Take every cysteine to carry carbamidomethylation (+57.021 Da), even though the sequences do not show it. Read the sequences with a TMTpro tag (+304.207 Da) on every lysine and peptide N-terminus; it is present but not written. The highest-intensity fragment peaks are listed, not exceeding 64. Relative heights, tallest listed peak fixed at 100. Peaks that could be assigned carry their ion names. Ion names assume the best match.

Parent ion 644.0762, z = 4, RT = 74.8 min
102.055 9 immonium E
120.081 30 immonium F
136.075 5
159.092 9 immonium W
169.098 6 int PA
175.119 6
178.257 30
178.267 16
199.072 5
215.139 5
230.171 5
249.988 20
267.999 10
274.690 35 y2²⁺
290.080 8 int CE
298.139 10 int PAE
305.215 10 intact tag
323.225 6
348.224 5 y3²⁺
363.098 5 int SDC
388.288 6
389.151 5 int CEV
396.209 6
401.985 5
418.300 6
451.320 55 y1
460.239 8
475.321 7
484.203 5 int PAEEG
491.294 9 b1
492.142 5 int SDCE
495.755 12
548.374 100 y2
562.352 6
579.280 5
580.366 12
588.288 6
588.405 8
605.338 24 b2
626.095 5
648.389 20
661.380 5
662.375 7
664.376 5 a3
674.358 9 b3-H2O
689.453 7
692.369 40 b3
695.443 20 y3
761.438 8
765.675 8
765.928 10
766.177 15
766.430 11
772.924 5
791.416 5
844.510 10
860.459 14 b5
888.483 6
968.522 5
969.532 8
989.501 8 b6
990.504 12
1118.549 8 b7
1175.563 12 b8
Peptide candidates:
* WNSPAEEGLSDCEVFPK (0.99)
PTMs: only the fixed ones; Molecular formula: C102[13C]14H175N23[15N]4O36S; Mass error: -0.3 ppm; Intensity explained: 56%; Cleavages seen: 10 of 16; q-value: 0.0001; Precursor neutral mass: 2572.276 Da

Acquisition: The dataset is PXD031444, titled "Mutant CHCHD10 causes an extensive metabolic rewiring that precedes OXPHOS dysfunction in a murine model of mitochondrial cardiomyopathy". Organism(s): Mus musculus. The study asks how mutant CHCHD10 drives metabolic rewiring and the mitochondrial integrated stress response in the heart before bioenergetic failure. Heart tissue from CHCHD10 knock-in mutant mice and wild-type controls was profiled by proteomics. Conditions of this sample: material: heart. The digestion used trypsin. Instrument: Orbitrap Fusion Lumos; fragmentation: HCD.